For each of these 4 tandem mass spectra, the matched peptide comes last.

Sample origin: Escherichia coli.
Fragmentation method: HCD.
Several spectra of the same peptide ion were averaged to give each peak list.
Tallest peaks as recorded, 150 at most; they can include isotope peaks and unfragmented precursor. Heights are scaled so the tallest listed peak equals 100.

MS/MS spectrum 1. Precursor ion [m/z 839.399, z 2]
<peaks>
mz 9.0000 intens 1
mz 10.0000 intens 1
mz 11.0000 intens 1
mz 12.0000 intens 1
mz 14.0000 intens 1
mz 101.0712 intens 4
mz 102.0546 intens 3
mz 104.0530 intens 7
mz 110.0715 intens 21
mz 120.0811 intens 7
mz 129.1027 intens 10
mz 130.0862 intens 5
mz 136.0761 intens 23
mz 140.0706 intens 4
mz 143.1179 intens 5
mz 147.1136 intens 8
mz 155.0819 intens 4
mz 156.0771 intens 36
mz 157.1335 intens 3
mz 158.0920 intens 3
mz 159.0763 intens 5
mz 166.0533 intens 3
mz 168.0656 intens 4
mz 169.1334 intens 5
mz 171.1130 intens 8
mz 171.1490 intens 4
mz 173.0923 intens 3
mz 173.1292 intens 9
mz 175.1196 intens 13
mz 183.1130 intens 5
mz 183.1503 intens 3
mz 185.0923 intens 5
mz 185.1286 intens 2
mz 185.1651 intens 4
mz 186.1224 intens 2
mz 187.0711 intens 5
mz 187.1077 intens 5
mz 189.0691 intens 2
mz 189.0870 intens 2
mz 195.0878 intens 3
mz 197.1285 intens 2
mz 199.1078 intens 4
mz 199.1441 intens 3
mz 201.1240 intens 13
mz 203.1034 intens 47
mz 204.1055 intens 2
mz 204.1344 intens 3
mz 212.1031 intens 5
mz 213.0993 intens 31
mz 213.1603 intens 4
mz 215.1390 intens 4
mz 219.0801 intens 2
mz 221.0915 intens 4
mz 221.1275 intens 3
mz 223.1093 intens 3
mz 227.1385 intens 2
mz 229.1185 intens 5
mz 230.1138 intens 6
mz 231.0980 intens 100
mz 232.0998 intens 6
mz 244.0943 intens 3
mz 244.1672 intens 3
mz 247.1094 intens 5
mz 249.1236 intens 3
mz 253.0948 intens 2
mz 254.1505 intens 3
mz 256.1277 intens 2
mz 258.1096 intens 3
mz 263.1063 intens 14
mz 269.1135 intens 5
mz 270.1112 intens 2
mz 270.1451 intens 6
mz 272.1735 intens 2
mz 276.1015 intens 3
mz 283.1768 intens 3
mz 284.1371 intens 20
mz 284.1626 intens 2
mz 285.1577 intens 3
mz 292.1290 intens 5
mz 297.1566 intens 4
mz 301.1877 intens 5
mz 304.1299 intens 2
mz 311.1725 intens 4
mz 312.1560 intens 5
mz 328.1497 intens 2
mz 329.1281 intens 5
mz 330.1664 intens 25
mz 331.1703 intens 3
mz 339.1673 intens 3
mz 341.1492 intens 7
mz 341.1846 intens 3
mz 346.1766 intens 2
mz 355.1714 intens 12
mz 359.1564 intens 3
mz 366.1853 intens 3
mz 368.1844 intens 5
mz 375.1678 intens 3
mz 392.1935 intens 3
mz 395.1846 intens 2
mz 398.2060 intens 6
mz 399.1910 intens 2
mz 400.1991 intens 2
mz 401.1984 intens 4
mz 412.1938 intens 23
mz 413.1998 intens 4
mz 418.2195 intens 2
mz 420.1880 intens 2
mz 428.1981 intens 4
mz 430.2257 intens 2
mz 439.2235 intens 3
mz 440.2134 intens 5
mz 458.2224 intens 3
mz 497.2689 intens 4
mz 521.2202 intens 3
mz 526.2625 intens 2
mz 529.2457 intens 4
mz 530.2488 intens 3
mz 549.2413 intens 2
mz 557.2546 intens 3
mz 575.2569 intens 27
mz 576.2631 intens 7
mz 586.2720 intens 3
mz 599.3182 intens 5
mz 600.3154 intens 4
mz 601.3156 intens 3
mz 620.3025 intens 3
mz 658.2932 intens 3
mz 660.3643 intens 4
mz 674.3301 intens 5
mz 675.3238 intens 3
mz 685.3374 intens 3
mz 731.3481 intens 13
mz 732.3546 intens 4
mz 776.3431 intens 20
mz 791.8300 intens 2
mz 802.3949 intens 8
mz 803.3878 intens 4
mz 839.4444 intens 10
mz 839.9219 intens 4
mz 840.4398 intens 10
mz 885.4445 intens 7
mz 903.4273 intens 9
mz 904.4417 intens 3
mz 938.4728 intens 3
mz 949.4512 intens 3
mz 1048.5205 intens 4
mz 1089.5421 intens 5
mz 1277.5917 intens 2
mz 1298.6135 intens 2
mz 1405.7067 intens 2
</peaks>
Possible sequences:
#1 TEVAGMSVTAGVYGAAGH - high
Modified residues: none | Protein match: Antigen 43 (flu, P39180) | Residues: 785-802
Explained peaks: 231.10 (b2), 203.10 (a2), 156.08 (y1), 213.10 (y2), 575.26 (y6), 330.17 (b3), 412.19 (y5), 136.08 (immonium Y), 110.07 (immonium H), 284.14 (y3), 201.12 (int. VT), 731.35 (y8), 355.17 (y4), 173.13 (int. VT-CO), 903.43 (y10), 171.11 (int. VA), 802.39 (y9), 885.44 (y10-H2O), 104.05 (immonium M), 576.26 (y6 M+1), 230.11 (int. TAG), 232.10 (b2 M+1), 143.12 (int. VA-CO), 229.12 (int. EV), 292.13 (int. YGA), 440.21 (b5-H2O), 312.16 (b3-H2O), 183.11 (int. VT-H2O), 1089.54 (y12), 674.33 (y7), 187.11 (int. SV), 212.10 (int. TAG-H2O), 732.35 (y8 M+1), 803.39 (y9 M+1), 413.20 (y5 M+1), 401.20 (b4), 221.09 (int. YG), 155.08 (int. TA-H2O), 904.44 (y10 M+1), 195.09 (y2-H2O), 276.10 (int. GMS), 675.32 (y7 M+1), 375.17 (int. GMSV), 458.22 (b5), 173.09 (int. TA), 331.17 (b3 M+1), 658.29 (b7-H2O), 102.05 (immonium E), 189.07 (int. GM), 204.11 (a2 M+1), 219.08 (int. MS), 1277.59 (y14), 430.23 (a5)

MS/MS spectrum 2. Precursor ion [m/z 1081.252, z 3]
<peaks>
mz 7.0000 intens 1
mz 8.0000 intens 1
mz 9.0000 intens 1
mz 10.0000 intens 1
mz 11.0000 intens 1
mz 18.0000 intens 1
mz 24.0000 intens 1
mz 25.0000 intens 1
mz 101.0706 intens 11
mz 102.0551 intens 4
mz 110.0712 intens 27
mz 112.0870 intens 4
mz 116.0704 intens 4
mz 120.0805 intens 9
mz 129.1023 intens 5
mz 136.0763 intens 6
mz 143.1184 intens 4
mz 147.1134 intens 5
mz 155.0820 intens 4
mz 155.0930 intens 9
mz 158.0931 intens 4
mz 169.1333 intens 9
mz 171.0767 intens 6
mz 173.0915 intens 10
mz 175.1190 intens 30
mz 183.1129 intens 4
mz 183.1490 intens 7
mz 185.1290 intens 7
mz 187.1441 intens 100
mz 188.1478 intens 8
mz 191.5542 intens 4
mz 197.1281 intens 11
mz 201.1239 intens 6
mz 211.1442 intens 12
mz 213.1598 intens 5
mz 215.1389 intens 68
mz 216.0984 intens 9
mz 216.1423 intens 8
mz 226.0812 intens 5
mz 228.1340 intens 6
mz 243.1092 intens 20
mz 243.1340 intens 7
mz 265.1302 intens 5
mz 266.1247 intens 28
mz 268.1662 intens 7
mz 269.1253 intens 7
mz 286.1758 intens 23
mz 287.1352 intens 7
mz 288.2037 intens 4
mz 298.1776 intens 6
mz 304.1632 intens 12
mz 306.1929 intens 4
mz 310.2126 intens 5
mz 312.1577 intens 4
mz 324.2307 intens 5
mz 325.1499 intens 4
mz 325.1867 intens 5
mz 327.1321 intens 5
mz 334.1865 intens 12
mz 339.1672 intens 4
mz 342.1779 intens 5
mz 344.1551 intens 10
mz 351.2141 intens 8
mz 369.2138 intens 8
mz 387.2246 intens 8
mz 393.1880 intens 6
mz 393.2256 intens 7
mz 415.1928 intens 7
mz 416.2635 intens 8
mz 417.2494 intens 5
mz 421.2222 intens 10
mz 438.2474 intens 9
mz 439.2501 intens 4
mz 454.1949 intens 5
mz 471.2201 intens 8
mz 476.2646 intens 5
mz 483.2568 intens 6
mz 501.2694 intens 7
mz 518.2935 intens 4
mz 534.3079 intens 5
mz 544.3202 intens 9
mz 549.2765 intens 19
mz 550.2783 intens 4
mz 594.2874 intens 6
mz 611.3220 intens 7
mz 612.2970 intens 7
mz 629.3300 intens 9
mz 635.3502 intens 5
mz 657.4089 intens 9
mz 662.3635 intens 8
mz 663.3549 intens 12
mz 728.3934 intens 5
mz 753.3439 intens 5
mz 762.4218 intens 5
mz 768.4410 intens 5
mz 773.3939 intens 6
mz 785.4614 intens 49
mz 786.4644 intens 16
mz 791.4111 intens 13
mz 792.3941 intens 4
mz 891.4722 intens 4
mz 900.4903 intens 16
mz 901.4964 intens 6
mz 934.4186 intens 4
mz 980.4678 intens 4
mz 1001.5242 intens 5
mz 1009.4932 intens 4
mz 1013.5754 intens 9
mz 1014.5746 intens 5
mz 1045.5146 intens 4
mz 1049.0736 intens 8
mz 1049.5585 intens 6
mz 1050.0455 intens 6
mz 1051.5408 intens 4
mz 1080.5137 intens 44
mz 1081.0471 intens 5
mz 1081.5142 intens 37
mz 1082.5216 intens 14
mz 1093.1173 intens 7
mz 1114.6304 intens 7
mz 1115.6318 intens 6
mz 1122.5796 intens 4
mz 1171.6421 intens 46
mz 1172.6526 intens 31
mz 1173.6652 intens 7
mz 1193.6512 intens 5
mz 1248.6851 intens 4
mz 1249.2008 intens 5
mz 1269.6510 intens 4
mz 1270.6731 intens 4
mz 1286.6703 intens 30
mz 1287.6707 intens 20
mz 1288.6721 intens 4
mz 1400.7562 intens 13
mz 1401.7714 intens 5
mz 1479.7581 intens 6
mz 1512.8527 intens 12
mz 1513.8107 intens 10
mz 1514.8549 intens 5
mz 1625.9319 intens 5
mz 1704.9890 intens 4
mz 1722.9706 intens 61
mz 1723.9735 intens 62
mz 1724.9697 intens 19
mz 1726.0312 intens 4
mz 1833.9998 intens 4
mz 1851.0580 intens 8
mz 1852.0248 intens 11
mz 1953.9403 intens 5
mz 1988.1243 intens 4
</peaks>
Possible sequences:
#1 TLATNQVEISPVHQ[+0.9840]PLLLDGTLDQLQQLR - high
Modified residues: deamidation on Q14 | Protein match: Oxidoreductase YdhF (ydhF, P76187) | Residues: 175-203
Explained peaks: 187.14 (a2), 215.14 (b2), 1723.97 (y15 M+1), 1722.97 (y15), 785.46 (y6), 1171.64 (y10), 1172.65 (y10 M+1), 1286.67 (y11), 175.12 (y1), 110.07 (immonium H), 286.18 (b3), 1287.67 (y11 M+1), 243.11 (int. NQ), 1724.97 (y15 M+2), 786.46 (y6 M+1), 900.49 (y7), 334.19 (int. PVH), 211.14 (int. PL), 1512.85 (y13), 1852.02 (y16), 197.13 (b2-H2O), 101.07 (immonium Q), 173.09 (int. AT), 344.16 (int. TNQ), 421.22 (int. SPVH), 544.32 (y4), 629.33 (b6), 657.41 (y5), 216.10 (int. TN), 1013.58 (y8), 416.26 (y3), 188.15 (a2 M+1), 216.14 (b2 M+1), 471.22 (int. NQVE), 387.22 (b4), 369.21 (b4-H2O), 612.30 (b6-NH3), 501.27 (b5), 243.13 (int. EI), 611.32 (b6-H2O), 185.13 (int. LA), 269.13 (int. ATN-H2O), 268.17 (b3-H2O), 183.15 (int. PL-CO), 1114.63 (y9), 415.19 (int. ATNQ), 1093.12 (y19(2+)), 1173.67 (y10 M+2), 287.14 (int. ATN), 298.18 (int. ISP), 1115.63 (y9 M+1), 901.50 (y7 M+1), 201.12 (int. IS), 228.13 (int. QV), 483.26 (b5-H2O), 324.23 (int. PLL), 342.18 (int. NQV), 1625.93 (y14), 728.39 (b7), 1014.57 (y8 M+1), 1249.20 (y22-H2O(2+) M+1), 768.44 (y6-NH3), 1288.67 (y11 M+2), 158.09 (y1-NH3), 183.11 (int. IS-H2O), 112.09 (immonium R-NH3), 155.08 (int. AT-H2O), 288.20 (y2), 1269.65 (y11-NH3), 1834.00 (y16-H2O), 1270.67 (y11-NH3 M+1), 1248.69 (y22-H2O(2+)), 1704.99 (y15-H2O), 102.06 (immonium E)

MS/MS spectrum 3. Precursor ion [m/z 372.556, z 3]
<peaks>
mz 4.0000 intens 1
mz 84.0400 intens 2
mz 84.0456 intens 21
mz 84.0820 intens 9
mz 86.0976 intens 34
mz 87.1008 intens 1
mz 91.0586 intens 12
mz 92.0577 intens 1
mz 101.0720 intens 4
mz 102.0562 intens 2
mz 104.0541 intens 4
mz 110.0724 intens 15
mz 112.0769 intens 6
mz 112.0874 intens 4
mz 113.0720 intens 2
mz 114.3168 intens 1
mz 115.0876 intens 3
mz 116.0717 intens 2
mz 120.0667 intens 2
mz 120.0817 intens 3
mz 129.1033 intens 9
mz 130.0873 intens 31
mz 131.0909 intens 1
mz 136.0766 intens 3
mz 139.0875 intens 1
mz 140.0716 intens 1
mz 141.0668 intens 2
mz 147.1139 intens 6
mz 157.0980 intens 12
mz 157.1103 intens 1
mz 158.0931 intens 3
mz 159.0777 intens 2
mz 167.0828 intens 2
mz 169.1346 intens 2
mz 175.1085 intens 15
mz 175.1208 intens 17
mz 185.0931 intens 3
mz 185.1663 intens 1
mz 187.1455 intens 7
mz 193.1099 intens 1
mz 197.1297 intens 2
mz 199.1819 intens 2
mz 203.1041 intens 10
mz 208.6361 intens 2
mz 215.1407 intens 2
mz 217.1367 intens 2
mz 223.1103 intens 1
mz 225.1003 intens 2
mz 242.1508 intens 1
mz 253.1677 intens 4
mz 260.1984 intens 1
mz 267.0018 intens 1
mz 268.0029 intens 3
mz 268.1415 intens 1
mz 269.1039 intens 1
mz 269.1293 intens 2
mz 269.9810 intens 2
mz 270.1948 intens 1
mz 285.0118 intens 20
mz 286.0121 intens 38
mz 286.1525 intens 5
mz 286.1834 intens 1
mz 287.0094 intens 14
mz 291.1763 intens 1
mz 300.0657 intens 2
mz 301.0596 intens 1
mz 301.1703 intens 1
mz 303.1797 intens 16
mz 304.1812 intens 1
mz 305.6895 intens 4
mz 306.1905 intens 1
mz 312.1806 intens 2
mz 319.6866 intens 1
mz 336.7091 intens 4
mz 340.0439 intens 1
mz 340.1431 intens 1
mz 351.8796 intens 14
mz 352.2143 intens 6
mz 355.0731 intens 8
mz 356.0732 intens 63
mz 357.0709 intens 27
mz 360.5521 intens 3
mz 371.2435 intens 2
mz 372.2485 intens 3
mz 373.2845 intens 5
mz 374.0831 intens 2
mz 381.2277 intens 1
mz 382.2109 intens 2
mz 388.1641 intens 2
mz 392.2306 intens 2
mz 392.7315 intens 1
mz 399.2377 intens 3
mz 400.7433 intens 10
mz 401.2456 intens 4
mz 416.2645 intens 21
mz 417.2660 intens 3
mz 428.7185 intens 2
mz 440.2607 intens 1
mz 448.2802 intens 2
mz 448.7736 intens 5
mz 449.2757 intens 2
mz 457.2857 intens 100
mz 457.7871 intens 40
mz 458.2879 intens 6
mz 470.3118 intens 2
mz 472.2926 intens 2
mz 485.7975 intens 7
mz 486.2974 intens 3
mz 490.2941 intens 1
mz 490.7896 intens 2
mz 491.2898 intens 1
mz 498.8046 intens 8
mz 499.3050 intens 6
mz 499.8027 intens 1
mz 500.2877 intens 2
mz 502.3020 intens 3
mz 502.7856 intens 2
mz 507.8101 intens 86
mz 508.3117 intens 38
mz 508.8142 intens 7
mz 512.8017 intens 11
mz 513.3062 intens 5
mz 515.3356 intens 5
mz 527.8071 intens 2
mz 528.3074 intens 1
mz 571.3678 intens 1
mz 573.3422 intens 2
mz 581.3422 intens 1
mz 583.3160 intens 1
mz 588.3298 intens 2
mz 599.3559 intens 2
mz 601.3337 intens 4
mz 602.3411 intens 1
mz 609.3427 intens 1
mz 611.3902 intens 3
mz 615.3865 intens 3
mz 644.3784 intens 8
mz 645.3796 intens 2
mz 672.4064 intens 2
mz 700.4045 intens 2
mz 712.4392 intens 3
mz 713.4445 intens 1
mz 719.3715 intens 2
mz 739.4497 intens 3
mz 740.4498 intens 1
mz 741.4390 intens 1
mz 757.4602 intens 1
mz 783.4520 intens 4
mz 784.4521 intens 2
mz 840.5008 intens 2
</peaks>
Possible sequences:
#1 TTLREVLQR - high
Modified residues: none | Protein match: Fatty acid metabolism regulator protein (fadR, P0A8V6) | Residues: 46-54
Explained peaks: 457.29 (y7(2+)), 507.81 (y8(2+)), 457.79 (y7(2+) M+1), 508.31 (y8(2+) M+1), 86.10 (immonium L/I), 416.26 (y3), 84.05 (immonium E-H2O), 175.12 (y1), 303.18 (y2), 175.11 (a2), 400.74 (y6(2+)), 203.10 (b2), 498.80 (y8-H2O(2+)), 644.38 (y5), 508.81 (y8(2+) M+2), 187.15 (int. TL-CO), 458.29 (y7(2+) M+2), 499.31 (y8-H2O(2+) M+1), 286.15 (y2-NH3), 448.77 (y7-NH3(2+)), 515.34 (y4), 783.45 (y6-NH3), 112.09 (immonium R-NH3), 601.33 (b5), 401.25 (y6(2+) M+1), 101.07 (immonium Q), 158.09 (y1-NH3), 399.24 (y3-NH3), 417.27 (y3 M+1), 185.09 (b2-H2O), 645.38 (y5 M+1), 215.14 (int. TL), 448.28 (y7-H2O(2+)), 700.40 (b6), 392.23 (y6-NH3(2+)), 573.34 (a5), 102.06 (immonium E), 371.24 (int. TLR), 197.13 (int. TL-H2O), 449.28 (y7-NH3(2+) M+1), 208.64 (y3(2+)), 500.29 (int. TLRE), 672.41 (a6), 472.29 (b4), 784.45 (y6-NH3 M+1), 87.10 (immonium L/I M+1), 301.17 (b5(2+)), 304.18 (y2 M+1), 499.80 (y8-H2O(2+) M+2), 602.34 (b5 M+1), 270.19 (int. LR), 242.15 (int. LQ), 157.11 (y1-H2O), 392.73 (y6-NH3(2+) M+1)

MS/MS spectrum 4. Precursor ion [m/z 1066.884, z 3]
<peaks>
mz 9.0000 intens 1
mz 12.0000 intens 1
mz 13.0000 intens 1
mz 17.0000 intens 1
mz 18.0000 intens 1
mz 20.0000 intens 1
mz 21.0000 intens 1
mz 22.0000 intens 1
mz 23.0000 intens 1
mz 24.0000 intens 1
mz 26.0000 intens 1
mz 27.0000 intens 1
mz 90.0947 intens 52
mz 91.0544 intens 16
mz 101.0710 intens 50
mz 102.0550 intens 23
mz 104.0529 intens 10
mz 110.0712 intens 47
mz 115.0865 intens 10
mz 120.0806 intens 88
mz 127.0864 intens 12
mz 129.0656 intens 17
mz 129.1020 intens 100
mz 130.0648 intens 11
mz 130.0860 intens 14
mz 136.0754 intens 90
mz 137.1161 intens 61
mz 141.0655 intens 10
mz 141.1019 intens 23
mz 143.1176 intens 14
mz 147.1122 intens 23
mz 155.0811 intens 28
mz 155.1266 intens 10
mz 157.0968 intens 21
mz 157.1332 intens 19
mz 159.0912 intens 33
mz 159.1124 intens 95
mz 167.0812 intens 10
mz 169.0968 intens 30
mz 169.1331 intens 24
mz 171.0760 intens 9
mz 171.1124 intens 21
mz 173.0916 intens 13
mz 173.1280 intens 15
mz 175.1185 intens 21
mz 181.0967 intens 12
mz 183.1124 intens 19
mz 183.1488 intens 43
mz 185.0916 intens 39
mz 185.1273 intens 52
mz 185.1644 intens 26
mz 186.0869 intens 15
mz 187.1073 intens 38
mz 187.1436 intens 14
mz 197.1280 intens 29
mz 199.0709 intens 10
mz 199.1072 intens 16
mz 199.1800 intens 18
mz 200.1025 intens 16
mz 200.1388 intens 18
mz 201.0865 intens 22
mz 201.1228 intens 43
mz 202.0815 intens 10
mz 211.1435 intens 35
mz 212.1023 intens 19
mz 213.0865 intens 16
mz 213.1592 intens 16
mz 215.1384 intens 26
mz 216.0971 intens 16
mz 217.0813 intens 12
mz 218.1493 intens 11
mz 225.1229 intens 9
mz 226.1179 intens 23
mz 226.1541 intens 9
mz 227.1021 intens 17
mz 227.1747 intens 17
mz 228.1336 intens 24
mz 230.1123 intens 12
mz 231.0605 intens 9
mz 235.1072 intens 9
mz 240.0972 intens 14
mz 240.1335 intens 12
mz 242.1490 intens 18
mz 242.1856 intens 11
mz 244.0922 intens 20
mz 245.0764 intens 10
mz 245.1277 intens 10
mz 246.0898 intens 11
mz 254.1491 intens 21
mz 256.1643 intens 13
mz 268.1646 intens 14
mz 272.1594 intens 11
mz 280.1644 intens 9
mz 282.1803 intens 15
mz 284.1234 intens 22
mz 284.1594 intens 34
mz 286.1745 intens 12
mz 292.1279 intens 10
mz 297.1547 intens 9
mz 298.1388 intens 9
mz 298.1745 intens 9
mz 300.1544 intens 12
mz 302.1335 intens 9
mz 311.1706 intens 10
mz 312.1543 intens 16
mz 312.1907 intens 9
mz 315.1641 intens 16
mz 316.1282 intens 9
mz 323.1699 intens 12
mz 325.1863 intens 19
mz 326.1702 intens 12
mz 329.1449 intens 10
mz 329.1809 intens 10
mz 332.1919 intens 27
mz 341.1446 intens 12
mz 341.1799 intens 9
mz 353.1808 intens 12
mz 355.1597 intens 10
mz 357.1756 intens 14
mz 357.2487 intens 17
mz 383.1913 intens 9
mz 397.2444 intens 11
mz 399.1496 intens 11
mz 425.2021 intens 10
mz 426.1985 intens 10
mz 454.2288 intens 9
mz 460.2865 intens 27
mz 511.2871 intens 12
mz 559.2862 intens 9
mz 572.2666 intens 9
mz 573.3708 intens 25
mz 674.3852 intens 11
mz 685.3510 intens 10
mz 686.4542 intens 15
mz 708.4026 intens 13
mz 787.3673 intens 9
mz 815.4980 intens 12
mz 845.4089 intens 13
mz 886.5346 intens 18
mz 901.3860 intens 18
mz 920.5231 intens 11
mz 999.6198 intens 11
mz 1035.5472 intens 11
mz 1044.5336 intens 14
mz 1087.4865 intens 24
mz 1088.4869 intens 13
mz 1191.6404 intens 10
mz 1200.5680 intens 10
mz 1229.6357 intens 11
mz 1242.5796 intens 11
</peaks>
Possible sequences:
#1 SVN[+0.9840]DVKADEQILDIGDASAQELAEILKNAK - fairly high
Modified residues: deamidation on N3 | Protein match: Phosphoglycerate kinase (pgk, P0A799) | Residues: 273-302
Explained peaks: 129.10 (y1-H2O), 159.11 (a2), 101.07 (immonium Q), 201.12 (y2-NH3), 187.11 (b2), 169.10 (b2-H2O), 460.29 (y4), 332.19 (y3), 573.37 (y5), 1087.49 (b10), 102.06 (immonium E), 147.11 (y1), 284.12 (b3-H2O), 244.09 (int. GDA), 212.10 (int. ASA-H2O), 886.53 (y8), 200.14 (y2-H2O), 315.16 (y3-NH3), 686.45 (y6), 130.09 (y1-NH3), 357.18 (int. IGDA), 1088.49 (b10 M+1), 815.50 (y7), 230.11 (int. ASA), 218.15 (y2), 999.62 (y9), 399.15 (b4-H2O), 1200.57 (b11), 329.14 (int. AQE), 302.13 (b3)